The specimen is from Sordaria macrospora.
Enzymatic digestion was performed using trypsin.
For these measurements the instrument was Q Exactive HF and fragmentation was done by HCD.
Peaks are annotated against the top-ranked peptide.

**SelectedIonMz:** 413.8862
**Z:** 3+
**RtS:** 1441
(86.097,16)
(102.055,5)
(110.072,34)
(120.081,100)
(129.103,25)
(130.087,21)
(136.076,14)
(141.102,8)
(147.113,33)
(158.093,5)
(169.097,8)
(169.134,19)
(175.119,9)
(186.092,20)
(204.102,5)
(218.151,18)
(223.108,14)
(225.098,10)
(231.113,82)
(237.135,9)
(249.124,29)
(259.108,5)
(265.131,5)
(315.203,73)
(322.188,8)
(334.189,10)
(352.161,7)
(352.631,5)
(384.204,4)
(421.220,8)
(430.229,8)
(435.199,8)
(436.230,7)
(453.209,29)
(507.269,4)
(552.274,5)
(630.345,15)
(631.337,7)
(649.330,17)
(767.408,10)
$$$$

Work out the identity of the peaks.
imm F: 120.081
y3: 315.203
imm H: 110.072
y1: 147.113
a2: 249.124
int HSID: 453.209
y1-H2O: 129.103
y1-NH3: 130.087
y2: 218.151
int PVHSID: 649.330
imm L/I: 86.097
y6: 630.345
y7: 767.408
int HS: 225.098
int PVH: 334.189
int VH: 237.135
int PA-CO: 141.102
int PA: 169.097
int PVHS: 421.220
y4: 430.229
b2-H2O: 259.108
a1: 102.055
y7^2+: 384.204

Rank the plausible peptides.
EFPVHSIDPAK
Confidence in the match: very strong

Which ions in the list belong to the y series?
y1, y2, y3, y4, y6 and y7.

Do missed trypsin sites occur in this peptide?
No.